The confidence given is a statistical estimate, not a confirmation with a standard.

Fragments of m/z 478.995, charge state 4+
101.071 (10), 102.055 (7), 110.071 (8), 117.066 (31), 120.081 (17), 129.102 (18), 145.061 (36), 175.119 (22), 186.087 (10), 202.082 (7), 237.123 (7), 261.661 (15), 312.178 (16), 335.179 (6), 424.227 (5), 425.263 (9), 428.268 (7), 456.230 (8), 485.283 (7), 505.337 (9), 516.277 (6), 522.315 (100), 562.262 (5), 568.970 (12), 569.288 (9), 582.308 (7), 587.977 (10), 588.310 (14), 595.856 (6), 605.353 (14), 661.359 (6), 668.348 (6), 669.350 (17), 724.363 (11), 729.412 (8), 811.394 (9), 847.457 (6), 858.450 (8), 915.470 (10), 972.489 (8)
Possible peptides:
  SGGTIRPGFEGGQM[Oxidation]PLHR	0.90
Mods: oxidation on M14 | Explained intensity: 65% | Cleavages seen: 8 of 17
Peak labels: y4 = 522.315 | b2 = 145.061 | a2 = 117.066 | y1 = 175.119 | Imm-F = 120.081 | y5 = 669.350 | y2 = 312.178 | y4^2 = 261.661 | y5-CH4SO = 605.353 | Imm-Q = 101.071 | int(GQ) = 186.087 | y3 = 425.263 | Imm-H = 110.071 | y8^2 = 456.230 | b3 = 202.082 | Imm-E = 102.055 | y5^2 = 335.179 | y8-CH4SO = 847.457 | y8-CH4SO^2 = 424.227

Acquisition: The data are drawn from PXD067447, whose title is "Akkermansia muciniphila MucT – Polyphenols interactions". In terms of species, the sample is from Akkermansia muciniphila ATCC BAA-835. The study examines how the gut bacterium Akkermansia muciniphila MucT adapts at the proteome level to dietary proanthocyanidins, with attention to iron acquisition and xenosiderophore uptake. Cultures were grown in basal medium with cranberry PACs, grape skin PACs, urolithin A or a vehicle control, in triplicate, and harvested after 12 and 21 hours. Sample conditions: strain: MucT (ATCC BAA-835); material: cells; medium: basal medium; treatment: vehicle control; time: 12 h. Enzyme: trypsin. The mass spectrometer used was Orbitrap Exploris 480, with HCD as the fragmentation method.